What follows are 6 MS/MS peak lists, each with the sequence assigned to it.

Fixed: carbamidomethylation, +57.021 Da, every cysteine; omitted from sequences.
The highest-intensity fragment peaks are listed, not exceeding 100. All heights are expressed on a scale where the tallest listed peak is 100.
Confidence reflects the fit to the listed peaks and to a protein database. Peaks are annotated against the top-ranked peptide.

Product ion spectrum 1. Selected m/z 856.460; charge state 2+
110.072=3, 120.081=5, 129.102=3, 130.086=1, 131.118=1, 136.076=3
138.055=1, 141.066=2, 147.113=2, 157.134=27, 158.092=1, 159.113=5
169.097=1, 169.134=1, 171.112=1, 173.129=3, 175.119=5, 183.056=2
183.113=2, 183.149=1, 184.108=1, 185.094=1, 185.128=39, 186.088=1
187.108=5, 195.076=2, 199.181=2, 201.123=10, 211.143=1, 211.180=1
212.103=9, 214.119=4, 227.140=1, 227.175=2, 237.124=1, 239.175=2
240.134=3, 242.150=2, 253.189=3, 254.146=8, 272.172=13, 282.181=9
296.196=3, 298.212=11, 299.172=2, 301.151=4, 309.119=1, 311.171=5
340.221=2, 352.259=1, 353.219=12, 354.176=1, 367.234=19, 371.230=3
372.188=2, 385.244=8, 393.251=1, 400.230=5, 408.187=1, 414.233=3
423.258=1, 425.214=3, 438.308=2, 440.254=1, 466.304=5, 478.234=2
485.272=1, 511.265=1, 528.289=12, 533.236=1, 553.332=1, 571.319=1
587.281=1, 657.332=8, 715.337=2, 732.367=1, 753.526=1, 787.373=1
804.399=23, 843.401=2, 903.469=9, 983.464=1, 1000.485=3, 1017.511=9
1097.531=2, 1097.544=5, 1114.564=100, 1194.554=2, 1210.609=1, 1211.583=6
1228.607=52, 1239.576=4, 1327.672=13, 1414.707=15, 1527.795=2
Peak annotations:
mz,ion
120.081,imm(F)
157.134,a2
158.092,y1-NH3
159.113,SV-CO internal
169.097,SV-H2O internal
173.129,LS-CO internal
175.119,y1
183.113,LS-H2O internal
184.108,NP-CO internal
185.128,b2
187.108,SV internal
199.181,IL-CO internal
201.123,LS internal
212.103,NP internal
214.119,VN internal
227.175,IL internal
272.172,y2
298.212,b3
301.151,SVN internal
311.171,VNP internal
354.176,QQP internal
367.234,b4-H2O
385.244,b4
400.230,y3
414.233,LSVN internal
425.214,VNPN internal
466.304,b5-H2O
511.265,y4-NH3
528.289,y4
533.236,FEQQ internal
587.281,PNVFE internal
657.332,y5
715.337,PNVFEQ internal
787.373,y6-NH3
804.399,y6
903.469,y7
1000.485,y8-NH3
1017.511,y8
1097.531,y9-NH3
1114.564,y9
1211.583,y10-NH3
1228.607,y10
1327.672,y11
1414.707,y12
1527.795,y13
Candidates, best first:
* AILSVNPNVFEQQPR, confident
Modifications: none | Theoretical neutral mass: 1710.9053 Da | Share of listed intensity explained: 80% | Stretches of unproven order: A1-I2

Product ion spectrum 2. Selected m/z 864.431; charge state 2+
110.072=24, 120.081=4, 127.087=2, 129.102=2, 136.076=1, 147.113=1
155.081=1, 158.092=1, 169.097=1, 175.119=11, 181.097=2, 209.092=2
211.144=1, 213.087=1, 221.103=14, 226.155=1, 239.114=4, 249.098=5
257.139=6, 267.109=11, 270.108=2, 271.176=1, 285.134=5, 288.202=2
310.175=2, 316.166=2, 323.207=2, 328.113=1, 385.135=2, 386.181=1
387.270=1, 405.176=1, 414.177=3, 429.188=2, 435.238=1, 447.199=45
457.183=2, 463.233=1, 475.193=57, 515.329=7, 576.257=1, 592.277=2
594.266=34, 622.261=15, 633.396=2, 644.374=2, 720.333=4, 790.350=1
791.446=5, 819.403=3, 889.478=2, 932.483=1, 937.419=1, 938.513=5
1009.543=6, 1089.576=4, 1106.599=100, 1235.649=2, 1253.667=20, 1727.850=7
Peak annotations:
mz,ion
110.072,imm(H)
120.081,imm(F)
158.092,y1-NH3
169.097,PA internal
175.119,y1
181.097,a2
209.092,b2
239.114,EH-CO internal
249.098,EH-H2O internal
257.139,HF-CO internal
267.109,EH internal
271.176,y2-NH3
285.134,HF internal
288.202,y2
316.166,FPA internal
387.270,y3
405.176,FEQ internal
414.177,EHF internal
447.199,a4
457.183,b4-H2O
463.233,FPAF internal
475.193,b4
515.329,y4
592.277,PAFFE internal
594.266,a5
622.261,b5
644.374,y5
720.333,PAFFEQ internal
790.350,b7
791.446,y6
937.419,b8
938.513,y7
1009.543,y8
1089.576,y9-NH3
1106.599,y9
1235.649,y10-H2O
1253.667,y10
1727.850,precursor
Candidates, best first:
* [Gln->pyro-Glu]-QPEHFPAFFEQVLR, confident
Modifications: cyclisation to pyroglutamate on the N-terminus | Theoretical neutral mass: 1726.8467 Da | Share of listed intensity explained: 90% | Stretches of unproven order: Q1-P2, E3-H4

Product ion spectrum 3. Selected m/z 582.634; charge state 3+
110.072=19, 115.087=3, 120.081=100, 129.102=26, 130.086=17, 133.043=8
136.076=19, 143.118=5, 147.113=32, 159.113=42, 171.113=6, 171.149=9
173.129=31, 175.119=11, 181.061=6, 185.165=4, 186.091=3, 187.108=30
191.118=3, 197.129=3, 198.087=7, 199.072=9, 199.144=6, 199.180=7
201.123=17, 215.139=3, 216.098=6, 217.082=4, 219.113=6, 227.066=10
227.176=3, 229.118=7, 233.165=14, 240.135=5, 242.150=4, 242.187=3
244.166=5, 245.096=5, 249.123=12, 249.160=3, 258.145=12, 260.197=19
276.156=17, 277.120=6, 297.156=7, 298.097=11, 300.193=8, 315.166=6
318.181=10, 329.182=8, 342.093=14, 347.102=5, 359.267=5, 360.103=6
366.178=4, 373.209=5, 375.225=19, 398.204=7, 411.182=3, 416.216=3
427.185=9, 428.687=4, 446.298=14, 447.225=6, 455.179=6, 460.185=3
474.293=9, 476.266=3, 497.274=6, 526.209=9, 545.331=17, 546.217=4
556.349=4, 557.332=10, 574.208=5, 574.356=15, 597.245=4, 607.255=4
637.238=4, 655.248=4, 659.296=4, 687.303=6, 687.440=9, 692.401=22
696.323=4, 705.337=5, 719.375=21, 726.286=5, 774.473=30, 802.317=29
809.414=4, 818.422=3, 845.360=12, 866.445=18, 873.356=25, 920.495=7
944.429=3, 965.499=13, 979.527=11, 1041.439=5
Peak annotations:
mz,ion
110.072,imm(H)
120.081,imm(F)
129.102,y1-H2O
130.086,y1-NH3
133.043,imm(C(cam))
147.113,y1
215.139,y4-NH3 2+
240.135,AVS-H2O internal
242.187,y2-H2O
249.123,a2
258.145,AVS internal
260.197,y2
277.120,b2
297.156,QSV-H2O internal
300.193,VSI internal
315.166,QSV internal
329.182,SIQ internal
359.267,y3
366.178,HLD internal
411.182,CHL internal
416.216,SIQS internal
446.298,y4
526.209,CHLD internal
546.217,a4
556.349,y5-H2O
557.332,y5-NH3
574.208,b4
574.356,y5
687.440,y6
774.473,y7
802.317,b6
845.360,a7
873.356,b7
1041.439,b9-H2O
Candidates, best first:
* FECHLDAVSIQSVLK, confident
Modifications: only the fixed ones | Theoretical neutral mass: 1744.8818 Da | Share of listed intensity explained: 45% | Species: Spodoptera frugiperda | Stretches of unproven order: F1-E2, C3-H4, L5-D6

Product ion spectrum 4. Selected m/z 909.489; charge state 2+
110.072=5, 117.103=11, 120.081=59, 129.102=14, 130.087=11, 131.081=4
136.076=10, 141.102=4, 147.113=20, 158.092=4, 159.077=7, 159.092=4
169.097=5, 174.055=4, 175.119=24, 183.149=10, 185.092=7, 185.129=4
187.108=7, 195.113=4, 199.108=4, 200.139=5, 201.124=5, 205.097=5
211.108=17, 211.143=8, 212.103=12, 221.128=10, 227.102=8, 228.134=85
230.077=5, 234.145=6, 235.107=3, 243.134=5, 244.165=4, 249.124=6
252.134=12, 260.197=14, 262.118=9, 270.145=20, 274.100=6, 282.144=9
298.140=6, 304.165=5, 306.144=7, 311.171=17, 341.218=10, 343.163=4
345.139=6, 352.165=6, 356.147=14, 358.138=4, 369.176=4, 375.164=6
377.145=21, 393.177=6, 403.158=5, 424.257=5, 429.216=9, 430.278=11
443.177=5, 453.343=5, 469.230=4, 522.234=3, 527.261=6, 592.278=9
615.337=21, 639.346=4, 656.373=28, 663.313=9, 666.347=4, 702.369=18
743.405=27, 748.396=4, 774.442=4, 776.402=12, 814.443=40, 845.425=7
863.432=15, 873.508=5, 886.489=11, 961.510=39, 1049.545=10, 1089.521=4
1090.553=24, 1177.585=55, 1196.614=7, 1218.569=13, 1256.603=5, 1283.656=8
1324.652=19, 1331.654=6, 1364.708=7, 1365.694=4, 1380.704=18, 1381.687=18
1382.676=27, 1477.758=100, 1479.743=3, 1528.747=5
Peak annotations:
mz,ion
120.081,imm(F)
129.102,y1-H2O
130.087,y1-NH3
136.076,imm(Y)
147.113,y1
200.139,a2
211.108,b2-NH3
228.134,b2
260.197,y2
282.144,PPS internal
341.218,b3
356.147,PEE internal
429.216,PPSF internal
443.177,SPEE internal
469.230,PEEI internal
592.278,PPSFY internal
615.337,y5
663.313,PPSFYA internal
702.369,y6
886.489,y8
1049.545,y9
1196.614,y10
1283.656,y11
1380.704,y12
1477.758,y13
Candidates, best first:
* VQLPPSFYALSPEEIK, confident
Modifications: none | Theoretical neutral mass: 1816.9611 Da | Share of listed intensity explained: 40% | Stretches of unproven order: V1-Q2, A9-L10, P12-E14

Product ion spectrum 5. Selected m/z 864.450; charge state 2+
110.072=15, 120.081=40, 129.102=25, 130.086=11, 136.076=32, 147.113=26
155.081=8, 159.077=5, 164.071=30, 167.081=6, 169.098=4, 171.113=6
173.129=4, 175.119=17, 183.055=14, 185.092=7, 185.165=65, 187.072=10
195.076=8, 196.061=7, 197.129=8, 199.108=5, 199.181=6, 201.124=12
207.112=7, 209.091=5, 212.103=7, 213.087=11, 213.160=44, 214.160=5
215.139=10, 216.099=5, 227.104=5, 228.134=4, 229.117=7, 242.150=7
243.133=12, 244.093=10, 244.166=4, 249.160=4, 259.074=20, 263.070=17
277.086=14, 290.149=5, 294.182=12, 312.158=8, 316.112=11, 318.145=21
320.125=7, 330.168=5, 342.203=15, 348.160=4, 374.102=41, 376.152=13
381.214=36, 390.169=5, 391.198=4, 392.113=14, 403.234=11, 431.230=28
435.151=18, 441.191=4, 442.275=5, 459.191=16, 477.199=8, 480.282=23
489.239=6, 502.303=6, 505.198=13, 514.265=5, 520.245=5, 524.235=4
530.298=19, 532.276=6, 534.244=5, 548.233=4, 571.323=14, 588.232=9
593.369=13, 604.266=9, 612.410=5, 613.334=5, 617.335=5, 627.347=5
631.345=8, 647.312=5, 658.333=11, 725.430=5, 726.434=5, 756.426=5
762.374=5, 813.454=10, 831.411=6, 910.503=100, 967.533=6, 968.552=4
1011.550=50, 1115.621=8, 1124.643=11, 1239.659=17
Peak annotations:
mz,ion
120.081,imm(F)
129.102,y1-H2O
130.086,y1-NH3
136.076,imm(Y)
147.113,y1
155.081,PG internal
171.113,TP-CO internal
185.165,a2
197.129,IT-H2O internal
199.108,TP internal
201.124,DI-CO internal
213.160,b2
215.139,IT internal
229.117,DI internal
243.133,LE internal
259.074,EM[Oxidation]-H2O internal
263.070,M[Oxidation]D internal
277.086,EM[Oxidation] internal
294.182,y2
312.158,DIT-H2O internal
318.145,PGY internal
330.168,DIT internal
342.203,b3
374.102,EM[Oxidation]D-H2O internal
376.152,M[Oxidation]DI internal
381.214,y3
390.169,LEM[Oxidation] internal
392.113,EM[Oxidation]D internal
431.230,PGYL internal
477.199,M[Oxidation]DIT internal
480.282,y4
489.239,b4
505.198,LEM[Oxidation]D internal
530.298,PGYLV internal
593.369,y5
604.266,b5
756.426,y6
813.454,y7
910.503,y8
1011.550,y9
1124.643,y10
1239.659,y11
Candidates, best first:
* VLEM[Oxidation]DITPGYLVSFK, confident
Modifications: oxidation on M4 | Theoretical neutral mass: 1726.8852 Da | Share of listed intensity explained: 66% | Stretches of unproven order: V1-L2

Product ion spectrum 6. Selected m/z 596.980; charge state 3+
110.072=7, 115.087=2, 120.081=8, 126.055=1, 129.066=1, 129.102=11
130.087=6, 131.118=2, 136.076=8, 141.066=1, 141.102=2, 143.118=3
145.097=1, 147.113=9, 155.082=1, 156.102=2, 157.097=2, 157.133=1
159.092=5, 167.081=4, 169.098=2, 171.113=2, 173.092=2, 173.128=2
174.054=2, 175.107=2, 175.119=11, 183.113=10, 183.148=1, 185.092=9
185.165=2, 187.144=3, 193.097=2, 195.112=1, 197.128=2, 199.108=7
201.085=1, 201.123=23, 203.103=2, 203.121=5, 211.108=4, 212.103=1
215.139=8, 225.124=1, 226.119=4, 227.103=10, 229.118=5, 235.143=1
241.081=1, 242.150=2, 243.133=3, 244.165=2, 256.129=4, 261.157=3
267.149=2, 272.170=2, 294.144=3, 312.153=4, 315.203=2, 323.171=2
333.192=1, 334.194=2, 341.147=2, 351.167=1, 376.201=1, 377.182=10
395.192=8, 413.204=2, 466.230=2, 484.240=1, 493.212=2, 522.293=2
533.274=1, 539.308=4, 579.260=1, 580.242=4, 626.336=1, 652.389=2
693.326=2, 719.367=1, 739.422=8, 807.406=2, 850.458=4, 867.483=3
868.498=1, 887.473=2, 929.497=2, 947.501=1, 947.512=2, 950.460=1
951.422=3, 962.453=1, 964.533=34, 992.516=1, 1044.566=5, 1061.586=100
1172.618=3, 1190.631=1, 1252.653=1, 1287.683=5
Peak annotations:
mz,ion
110.072,imm(H)
141.102,AP-CO internal
145.097,TA-CO internal
155.082,TA-H2O internal
169.098,AP internal
173.092,TA internal
175.107,TT-CO internal
175.119,y1
185.092,TT-H2O internal
195.112,PP internal
199.108,PE-CO internal
201.123,a2
203.103,TT internal
211.108,b2-H2O
226.119,PQ internal
227.103,PE internal
229.118,b2
312.153,b3-H2O
323.171,PPQ internal
395.192,APEP internal
413.204,b4-H2O
484.240,b5-H2O
522.293,y9-H2O 2+
539.308,y4
652.389,y5
739.422,y6
850.458,y7-NH3
867.483,y7
947.501,y8-NH3
964.533,y8
1044.566,y9-NH3
1061.586,y9
1172.618,y10-H2O
1190.631,y10
1287.683,y11
Candidates, best first:
* EVTTAPEPPQSLNLHR, confident
Modifications: none | Theoretical neutral mass: 1787.9166 Da | Share of listed intensity explained: 60% | Species: Spodoptera frugiperda | Stretches of unproven order: E1-V2, T3-A5, N13-H15

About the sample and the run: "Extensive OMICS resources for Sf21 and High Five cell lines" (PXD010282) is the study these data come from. Species listed for the study: Spodoptera frugiperda and Trichoplusia ni. Digestion of the proteins employed trypsin. The software merged each recognised isotope cluster into one peak at charge 1.